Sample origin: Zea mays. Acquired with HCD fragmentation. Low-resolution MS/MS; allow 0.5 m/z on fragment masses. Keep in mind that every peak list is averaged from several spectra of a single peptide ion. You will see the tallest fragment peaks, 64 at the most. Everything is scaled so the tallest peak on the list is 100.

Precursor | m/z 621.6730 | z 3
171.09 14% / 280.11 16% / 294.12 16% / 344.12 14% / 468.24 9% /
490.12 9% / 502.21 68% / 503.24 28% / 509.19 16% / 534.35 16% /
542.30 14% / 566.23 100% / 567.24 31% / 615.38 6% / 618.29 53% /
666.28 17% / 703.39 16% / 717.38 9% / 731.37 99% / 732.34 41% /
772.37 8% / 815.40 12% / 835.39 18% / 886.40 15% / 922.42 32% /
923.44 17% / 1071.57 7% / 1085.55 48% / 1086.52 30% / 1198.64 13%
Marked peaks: 294.12 [y2], 509.19 [y4], 534.35 [b10-H2O++], 566.23 [y5], 567.24 [y5 isotope], 618.29 [b5], 703.39 [a6], 731.37 [b6], 732.34 [b6 isotope], 835.39 [y8], 922.42 [y9], 923.44 [y9 isotope], 1085.55 [b10], 1086.52 [b10 isotope], 1198.64 [b11]
Potential peptides:
* KDVQFLPISGLVGTNM[Oxidation]K (confidence 99%)
Modifications: oxidation on M16 | Formula: C83H139N21O25S | Theoretical neutral mass: 1861.9972 Da | Bonds covered: 9 of 16 | Residues the ladder does not order: K1-F5, P7-I8, T14-N15, M16-K17